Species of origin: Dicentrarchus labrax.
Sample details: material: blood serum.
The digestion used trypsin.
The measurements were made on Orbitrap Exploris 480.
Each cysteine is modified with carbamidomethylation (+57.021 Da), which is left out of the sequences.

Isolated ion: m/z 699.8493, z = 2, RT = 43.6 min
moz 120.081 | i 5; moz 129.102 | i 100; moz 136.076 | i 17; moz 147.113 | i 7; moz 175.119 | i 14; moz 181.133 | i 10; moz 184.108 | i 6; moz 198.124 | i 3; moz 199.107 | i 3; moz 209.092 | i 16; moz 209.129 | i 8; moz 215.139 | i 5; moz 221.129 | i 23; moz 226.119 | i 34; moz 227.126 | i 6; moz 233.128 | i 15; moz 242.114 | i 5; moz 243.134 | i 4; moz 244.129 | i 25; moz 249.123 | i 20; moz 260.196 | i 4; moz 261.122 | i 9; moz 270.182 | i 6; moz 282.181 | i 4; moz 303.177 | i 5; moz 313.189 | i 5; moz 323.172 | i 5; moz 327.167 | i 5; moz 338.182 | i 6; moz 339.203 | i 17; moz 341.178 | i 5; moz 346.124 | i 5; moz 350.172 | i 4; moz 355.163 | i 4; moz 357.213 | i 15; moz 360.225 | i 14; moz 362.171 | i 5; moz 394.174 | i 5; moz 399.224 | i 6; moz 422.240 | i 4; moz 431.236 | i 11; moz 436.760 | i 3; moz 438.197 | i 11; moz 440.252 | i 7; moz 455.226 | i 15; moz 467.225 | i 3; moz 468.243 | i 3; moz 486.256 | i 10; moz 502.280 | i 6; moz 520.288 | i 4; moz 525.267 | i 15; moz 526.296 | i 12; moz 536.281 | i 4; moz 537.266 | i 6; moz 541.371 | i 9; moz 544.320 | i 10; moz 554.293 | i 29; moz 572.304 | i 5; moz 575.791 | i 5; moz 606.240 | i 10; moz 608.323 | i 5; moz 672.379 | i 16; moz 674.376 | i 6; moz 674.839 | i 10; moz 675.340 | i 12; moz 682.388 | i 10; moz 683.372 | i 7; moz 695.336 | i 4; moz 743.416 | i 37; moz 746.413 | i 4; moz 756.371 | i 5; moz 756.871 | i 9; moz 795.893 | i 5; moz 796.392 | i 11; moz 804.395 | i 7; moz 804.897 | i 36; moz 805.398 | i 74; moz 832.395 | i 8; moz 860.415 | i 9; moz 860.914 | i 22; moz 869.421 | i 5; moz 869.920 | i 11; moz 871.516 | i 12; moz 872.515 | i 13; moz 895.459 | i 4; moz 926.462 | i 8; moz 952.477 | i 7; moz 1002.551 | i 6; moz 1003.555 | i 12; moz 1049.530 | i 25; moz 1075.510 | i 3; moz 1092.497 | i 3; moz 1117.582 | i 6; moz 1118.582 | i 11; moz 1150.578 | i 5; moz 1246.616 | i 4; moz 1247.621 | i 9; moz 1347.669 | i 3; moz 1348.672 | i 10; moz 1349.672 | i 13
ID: TFTPGSTVTISCK (90%)
Precursor error: -1.4 ppm
Explained intensity: 20%
Bonds covered: 6 of 12
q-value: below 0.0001
Order not fixed by the main ion series: T1-F2, S6-I10, S11-C12
Fragment assignments: 120.081: immonium F, 129.102: y1-H2O, 147.113: y1, 221.129: a2, 249.123: b2, 350.172: b3, 394.174: y3, 525.267: y10(2+), 575.791: y11(2+), 895.459: y8, 952.477: y9, 1049.530: y10, 1150.578: y11
Apparently also in the isolation window: DKLEPYTEDMKAQIQQR (3+, m/z 698.35): 175.119: y1, 244.129: b2, 303.177: y2, 357.213: b3, 431.236: y3, 486.256: b4, 544.320: y4, 672.379: y5, 743.416: y6, 871.516: y7, 1002.551: y8, 1117.582: y9, 1246.616: y10, 1347.669: y11